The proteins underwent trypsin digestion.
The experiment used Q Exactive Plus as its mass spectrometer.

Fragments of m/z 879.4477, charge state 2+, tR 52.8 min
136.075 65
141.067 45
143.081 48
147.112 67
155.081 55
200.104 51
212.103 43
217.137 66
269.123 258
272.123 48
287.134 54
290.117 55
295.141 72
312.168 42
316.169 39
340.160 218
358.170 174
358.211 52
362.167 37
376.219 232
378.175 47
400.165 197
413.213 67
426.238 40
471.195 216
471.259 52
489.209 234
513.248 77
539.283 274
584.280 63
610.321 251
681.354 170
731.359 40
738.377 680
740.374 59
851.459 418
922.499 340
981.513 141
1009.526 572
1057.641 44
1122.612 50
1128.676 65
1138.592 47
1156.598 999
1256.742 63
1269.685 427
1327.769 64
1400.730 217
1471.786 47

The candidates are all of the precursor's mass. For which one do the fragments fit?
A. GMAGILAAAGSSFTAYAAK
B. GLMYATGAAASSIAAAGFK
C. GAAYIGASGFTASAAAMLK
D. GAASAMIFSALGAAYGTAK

D

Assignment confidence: high
Annotation:
136.075 → imm. Y
143.081 → int. AA
147.112 → y1
200.104 → b3
269.123 → b4-H2O
287.134 → b4
290.117 → int. SAM
316.169 → int. AMI
340.160 → b5-H2O
358.170 → b5
358.211 → y4-H2O
376.219 → y4
426.238 → y9²⁺
471.195 → b6-H2O
489.209 → b6
539.283 → y5
584.280 → b7-H2O
610.321 → y6
681.354 → y7
731.359 → b8-H2O
738.377 → y8
851.459 → y9
922.499 → y10
1009.526 → y11
1138.592 → y12-H2O
1156.598 → y12
1269.685 → y13
1400.730 → y14
1471.786 → y15